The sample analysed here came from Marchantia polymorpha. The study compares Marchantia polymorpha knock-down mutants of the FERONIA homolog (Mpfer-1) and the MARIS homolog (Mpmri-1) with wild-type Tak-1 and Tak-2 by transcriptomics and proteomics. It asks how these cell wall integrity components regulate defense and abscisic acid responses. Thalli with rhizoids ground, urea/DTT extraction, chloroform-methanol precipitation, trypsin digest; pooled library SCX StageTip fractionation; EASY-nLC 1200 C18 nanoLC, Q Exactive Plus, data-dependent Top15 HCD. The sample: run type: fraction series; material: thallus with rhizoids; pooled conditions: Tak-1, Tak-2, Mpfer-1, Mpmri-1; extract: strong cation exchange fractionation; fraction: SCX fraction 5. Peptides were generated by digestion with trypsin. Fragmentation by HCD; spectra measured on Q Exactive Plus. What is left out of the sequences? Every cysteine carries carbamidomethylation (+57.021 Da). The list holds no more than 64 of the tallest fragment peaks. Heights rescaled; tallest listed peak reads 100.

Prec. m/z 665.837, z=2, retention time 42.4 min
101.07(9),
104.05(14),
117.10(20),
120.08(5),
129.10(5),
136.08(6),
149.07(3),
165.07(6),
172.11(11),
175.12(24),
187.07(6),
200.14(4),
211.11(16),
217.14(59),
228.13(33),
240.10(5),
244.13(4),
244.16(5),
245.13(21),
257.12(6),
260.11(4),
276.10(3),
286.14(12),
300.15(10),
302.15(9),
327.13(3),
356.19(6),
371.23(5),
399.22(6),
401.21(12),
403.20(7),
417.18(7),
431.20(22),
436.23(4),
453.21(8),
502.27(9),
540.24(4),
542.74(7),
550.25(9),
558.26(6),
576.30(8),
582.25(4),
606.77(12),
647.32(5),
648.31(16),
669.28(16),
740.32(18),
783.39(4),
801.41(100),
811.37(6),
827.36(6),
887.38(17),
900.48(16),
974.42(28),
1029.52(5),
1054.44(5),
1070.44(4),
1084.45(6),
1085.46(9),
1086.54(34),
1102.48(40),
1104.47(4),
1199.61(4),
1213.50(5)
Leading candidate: MLGEVPQGSTSPK (confident)
Calculated monoisotopic mass: 1329.6599 Da | Bonds covered: 6 of 12 | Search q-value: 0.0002 | Residues the ladder does not order: M1-L2, P6-Q7, G8-S11, P12-K13
Peak annotations:
101.07(9) <immonium Q>,
104.05(14) <immonium M>,
117.10(20) <?>,
120.08(5) <?>,
129.10(5) <y1-H2O+>,
136.08(6) <?>,
149.07(3) <?>,
165.07(6) <?>,
172.11(11) <?>,
175.12(24) <?>,
187.07(6) <?>,
200.14(4) <?>,
211.11(16) <?>,
217.14(59) <a2+>,
228.13(33) <?>,
240.10(5) <?>,
244.13(4) <?>,
244.16(5) <y2+>,
245.13(21) <b2+>,
257.12(6) <?>,
260.11(4) <?>,
276.10(3) <?>,
286.14(12) <internal GEV>,
300.15(10) <internal LGE>,
302.15(9) <b3+>,
327.13(3) <?>,
356.19(6) <?>,
371.23(5) <?>,
399.22(6) <internal LGEV>,
401.21(12) <y8++>,
403.20(7) <a4+>,
417.18(7) <?>,
431.20(22) <b4+>,
436.23(4) <?>,
453.21(8) <?>,
502.27(9) <?>,
540.24(4) <?>,
542.74(7) <?>,
550.25(9) <?>,
558.26(6) <?>,
576.30(8) <y6+>,
582.25(4) <?>,
606.77(12) <?>,
647.32(5) <?>,
648.31(16) <?>,
669.28(16) <?>,
740.32(18) <?>,
783.39(4) <y8-H2O+>,
801.41(100) <y8+>,
811.37(6) <?>,
827.36(6) <?>,
887.38(17) <?>,
900.48(16) <y9+>,
974.42(28) <?>,
1029.52(5) <y10+>,
1054.44(5) <?>,
1070.44(4) <?>,
1084.45(6) <?>,
1085.46(9) <?>,
1086.54(34) <y11+>,
1102.48(40) <?>,
1104.47(4) <?>,
1199.61(4) <?>,
1213.50(5) <?>